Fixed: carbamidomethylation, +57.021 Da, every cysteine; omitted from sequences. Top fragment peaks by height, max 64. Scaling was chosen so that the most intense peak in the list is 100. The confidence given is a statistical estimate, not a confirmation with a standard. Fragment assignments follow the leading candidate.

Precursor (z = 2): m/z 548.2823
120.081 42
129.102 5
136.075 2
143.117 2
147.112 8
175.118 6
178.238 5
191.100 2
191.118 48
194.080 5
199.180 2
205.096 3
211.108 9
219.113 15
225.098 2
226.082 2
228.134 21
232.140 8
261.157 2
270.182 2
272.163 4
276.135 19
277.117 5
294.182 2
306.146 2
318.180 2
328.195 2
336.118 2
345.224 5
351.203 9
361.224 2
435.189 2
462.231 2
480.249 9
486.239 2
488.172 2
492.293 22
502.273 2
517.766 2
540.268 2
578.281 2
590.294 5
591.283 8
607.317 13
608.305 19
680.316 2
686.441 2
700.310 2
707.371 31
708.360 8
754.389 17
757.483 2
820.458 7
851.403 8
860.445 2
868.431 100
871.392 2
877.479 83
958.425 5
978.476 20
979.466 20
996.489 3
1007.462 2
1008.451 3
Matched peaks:
- 175.12: y1 +R
- 232.14: y2 +G
- 345.22: y3 +L
- 492.29: y4 +F
- 607.32: y5 +D
- 754.39: y6 +F
- 868.43: y7 +N
- 996.49: y8 +Q
- 228.13: b2 +VQ
- 328.20: y3-NH3
- 590.29: y5-NH3
- 851.40: y7-NH3
- 978.48: y8-H2O
- 979.47: y8-NH3
- 211.11: b2-NH3
- 261.16: internal FL
- 318.18: internal FLG
- 120.08: imm F
Top hit: VQNFDFLGR
Chance of being right: 99%
Modified residues: none
Elemental formula: C50H74N14O14
Calculated monoisotopic mass: 1094.5509 Da
Precursor error: -0.8 ppm
Bonds covered: 8 of 8
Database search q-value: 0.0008
Protein's organism: Trichoplusia ni
Stretches of unproven order: none

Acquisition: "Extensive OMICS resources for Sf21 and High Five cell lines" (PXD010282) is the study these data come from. The study's record names Spodoptera frugiperda and Trichoplusia ni. The sample: strain: High Five; material: cells; extract: tryptic peptides, high pH reversed-phase prefractionated; method: MaxQuant Andromeda peak list, HCD FTMS. Digestion protease: trypsin. Fragments with a clear isotope pattern were recalculated as singly charged ions.